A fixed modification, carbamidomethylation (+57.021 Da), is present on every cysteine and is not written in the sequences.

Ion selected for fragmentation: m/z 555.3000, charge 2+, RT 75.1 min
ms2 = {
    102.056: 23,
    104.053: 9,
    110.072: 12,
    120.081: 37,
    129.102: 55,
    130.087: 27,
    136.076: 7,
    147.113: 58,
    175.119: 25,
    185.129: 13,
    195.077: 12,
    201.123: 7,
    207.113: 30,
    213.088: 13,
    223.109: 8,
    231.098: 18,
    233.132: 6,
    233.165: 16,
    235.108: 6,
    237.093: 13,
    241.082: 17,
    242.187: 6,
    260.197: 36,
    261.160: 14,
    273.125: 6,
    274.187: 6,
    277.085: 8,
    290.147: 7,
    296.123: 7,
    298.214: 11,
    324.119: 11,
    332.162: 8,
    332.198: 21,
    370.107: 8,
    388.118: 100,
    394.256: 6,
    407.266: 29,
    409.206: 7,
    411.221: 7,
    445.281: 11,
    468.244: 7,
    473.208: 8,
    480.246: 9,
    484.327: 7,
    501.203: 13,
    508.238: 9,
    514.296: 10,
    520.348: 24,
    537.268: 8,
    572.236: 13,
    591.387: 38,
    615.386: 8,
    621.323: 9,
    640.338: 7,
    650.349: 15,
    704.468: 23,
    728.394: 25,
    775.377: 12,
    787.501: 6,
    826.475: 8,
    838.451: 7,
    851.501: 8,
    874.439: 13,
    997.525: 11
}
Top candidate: EEM[Oxidation]LALFLK, 99%
Modifications: oxidation on M3 | Formula: C51H84N10O15S | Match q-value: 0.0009 | Source protein: GRB10-interacting GYF protein 2 (GIGYF2, Q6Y7W6) | Location: 46-54 | Species: Homo sapiens
Peak annotations: [(102.056, "a1"), (104.053, "Imm-M"), (120.081, "Imm-F"), (129.102, "y1-H2O"), (130.087, "y1-NH3"), (147.113, "y1"), (185.129, "LA internal"), (231.098, "a2"), (233.165, "LF-CO internal"), (241.082, "b2-H2O"), (242.187, "y2-H2O"), (260.197, "y2"), (261.160, "LF internal"), (277.085, "EM[Oxidation] internal"), (298.214, "LAL internal"), (332.162, "M[Oxidation]LA internal"), (332.198, "ALF internal"), (388.118, "b3-H2O"), (407.266, "y3"), (445.281, "LALF internal"), (501.203, "b4-H2O"), (520.348, "y4"), (572.236, "b5-H2O"), (591.387, "y5"), (704.468, "y6"), (851.501, "y7")]

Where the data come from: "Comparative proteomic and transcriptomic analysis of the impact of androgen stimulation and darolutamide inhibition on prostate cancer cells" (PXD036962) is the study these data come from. The sample is from Homo sapiens. Sample conditions: strain: VCaP; material: prostate cancer cell line. The peptides result from digestion with trypsin. Mass spectrometer: Q Exactive Plus. Fragmentation method: HCD.